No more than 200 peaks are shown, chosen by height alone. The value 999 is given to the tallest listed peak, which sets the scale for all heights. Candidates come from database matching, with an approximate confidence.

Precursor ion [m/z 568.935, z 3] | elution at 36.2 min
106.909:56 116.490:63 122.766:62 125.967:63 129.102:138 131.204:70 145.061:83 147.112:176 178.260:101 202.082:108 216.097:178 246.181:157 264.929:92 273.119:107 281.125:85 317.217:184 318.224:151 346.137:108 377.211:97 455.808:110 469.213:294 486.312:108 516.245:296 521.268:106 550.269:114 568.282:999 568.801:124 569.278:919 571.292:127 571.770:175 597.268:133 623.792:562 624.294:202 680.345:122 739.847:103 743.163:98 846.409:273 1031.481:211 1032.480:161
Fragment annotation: 377.21 [y3], 571.29 [y5], 846.41 [y8], 1031.48 [y10], 516.25 [y10++], 623.79 [y12++], 680.35 [y13++], 145.06 [b2], 346.14 [b4], 571.77 [y11-NH3++], 202.08 [SN internal], 216.10 [SQ internal], 273.12 [SQG internal], 624.29 [y12++ M+1], 1032.48 [y10 M+1]
Shortlist:
* SGSNISQGQSSTGHTTR (90%)
Mods: none | Formula: C65H109N25O29 | Monoisotopic mass: 1703.7823 Da | Share of listed intensity explained: 38% | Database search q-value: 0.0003 | Precursor neutral mass: 1703.783 Da | Order taken from the database: S1-G2, S3-N4, S6-Q7, G8-Q9, S10-T12, G13-H14, T15-R17

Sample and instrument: Recorded for this sample: organism: Saccharomyces cerevisiae. Digestion was done with trypsin. Fragmentation = HCD.